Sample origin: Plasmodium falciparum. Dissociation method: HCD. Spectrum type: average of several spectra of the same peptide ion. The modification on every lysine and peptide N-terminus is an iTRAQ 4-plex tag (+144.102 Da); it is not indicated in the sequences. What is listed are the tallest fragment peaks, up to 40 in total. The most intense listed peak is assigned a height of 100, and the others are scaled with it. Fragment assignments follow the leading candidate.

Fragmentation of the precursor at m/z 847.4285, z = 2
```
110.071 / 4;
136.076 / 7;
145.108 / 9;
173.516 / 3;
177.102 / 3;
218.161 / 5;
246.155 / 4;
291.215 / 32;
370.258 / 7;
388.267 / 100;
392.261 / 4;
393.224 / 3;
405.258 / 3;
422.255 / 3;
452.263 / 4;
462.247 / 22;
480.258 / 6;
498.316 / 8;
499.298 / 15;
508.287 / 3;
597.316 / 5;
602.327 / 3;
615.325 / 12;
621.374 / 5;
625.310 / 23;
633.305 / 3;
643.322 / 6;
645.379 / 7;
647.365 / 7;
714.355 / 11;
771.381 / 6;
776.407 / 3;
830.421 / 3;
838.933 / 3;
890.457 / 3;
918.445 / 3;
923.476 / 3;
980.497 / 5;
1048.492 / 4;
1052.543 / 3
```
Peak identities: {"y1": 291.215, "y2": 388.267, "y4": 647.365, "y5": 776.407, "y6": 923.476, "y6++": 462.247, "y7": 980.497, "b1": 246.155, "b2": 393.224, "b3": 480.258, "b4": 643.322, "b5": 714.355, "b6": 771.381, "b7": 918.445, "y2-H2O": 370.258, "y3-H2O": 498.316, "y3-NH3": 499.298, "b4-H2O": 625.310, "a1": 218.161, "a3": 452.263, "a4": 615.325, "a7": 890.457, "immonium Y": 136.076, "whole tag": 145.108}
Best match: TFSYAGFEMQPK
Assignment confidence: 99%
Theoretical neutral mass: 1692.8425 Da
Share of listed intensity explained: 84%
Cleavages seen: 10 of 11